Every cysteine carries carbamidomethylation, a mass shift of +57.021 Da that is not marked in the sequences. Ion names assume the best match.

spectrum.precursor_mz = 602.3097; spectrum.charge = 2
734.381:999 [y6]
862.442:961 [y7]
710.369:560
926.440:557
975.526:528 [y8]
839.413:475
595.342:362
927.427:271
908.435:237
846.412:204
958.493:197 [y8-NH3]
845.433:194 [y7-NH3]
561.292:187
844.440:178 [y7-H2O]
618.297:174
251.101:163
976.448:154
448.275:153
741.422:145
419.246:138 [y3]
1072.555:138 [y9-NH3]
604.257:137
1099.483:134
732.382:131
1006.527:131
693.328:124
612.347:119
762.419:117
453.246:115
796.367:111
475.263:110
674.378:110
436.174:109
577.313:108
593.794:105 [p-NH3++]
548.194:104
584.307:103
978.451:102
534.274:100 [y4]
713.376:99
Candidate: NNLQSLDMIR
How sure: very high, 99%
Modified residues: none | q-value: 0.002 | Organism: Mus musculus | Order taken from the database: S5-L6, M8-R10

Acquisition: In terms of species, the sample is from Mus musculus. Sperm lysed in 8 M urea with protease inhibitors, sonicated, BCA-quantified, trypsin-digested, TMT-labelled; UPLC coupled to timsTOF Pro; MaxQuant search against UniProt mouse. The sample: material: sperm from caudal epididymis; time: 8 weeks old; multiplexed genotypes: Tmem232 knockout and wild type. For digestion, trypsin was used. MS instrument: timsTOF Pro. Fragment m/z values are singly charged equivalents where a charge could be assigned, and as recorded otherwise.